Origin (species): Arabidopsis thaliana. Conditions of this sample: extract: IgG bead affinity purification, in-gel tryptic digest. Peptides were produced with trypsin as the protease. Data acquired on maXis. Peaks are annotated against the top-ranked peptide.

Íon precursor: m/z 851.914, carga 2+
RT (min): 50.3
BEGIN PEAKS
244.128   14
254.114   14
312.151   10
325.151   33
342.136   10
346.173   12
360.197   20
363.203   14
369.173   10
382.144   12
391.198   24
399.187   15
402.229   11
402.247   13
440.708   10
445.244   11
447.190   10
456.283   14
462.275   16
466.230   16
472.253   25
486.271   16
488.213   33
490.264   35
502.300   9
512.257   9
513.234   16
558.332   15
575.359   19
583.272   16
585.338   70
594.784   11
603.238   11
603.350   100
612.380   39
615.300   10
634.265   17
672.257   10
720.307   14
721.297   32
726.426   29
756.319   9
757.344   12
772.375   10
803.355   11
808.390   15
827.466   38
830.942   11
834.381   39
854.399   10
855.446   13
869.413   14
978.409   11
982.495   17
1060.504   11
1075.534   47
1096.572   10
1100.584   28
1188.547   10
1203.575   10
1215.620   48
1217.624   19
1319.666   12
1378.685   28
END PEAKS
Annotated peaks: y4 402.247 | y6 +PL 612.380 | y7 +N 726.426 | y8 +T 827.466 | y10 +C[Carbamidomethyl]L 1100.584 | y11 +D 1215.620 | y12 +Y 1378.685 | b3 +[Acetyl]-GGP 254.114 | b4 +A 325.151 | b5 +Y 488.213 | b6 +D 603.238 | y9-NH3 2+ 462.275 | internal-PAYD 447.190 | internal-PAYDC[Carbamidomethyl]L 720.307
Putative peptide: [Acetyl]-GGPAYDC[Carbamidomethyl]LTNPLGAVR
Posterior probability: 99%
Mods: acetylation on the N-terminus and carbamidomethylation on C7
Calculated mass: 1701.8145 Da
Cleavages seen: 8 of 15
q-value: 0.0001
Precursor neutral mass: 1701.813 Da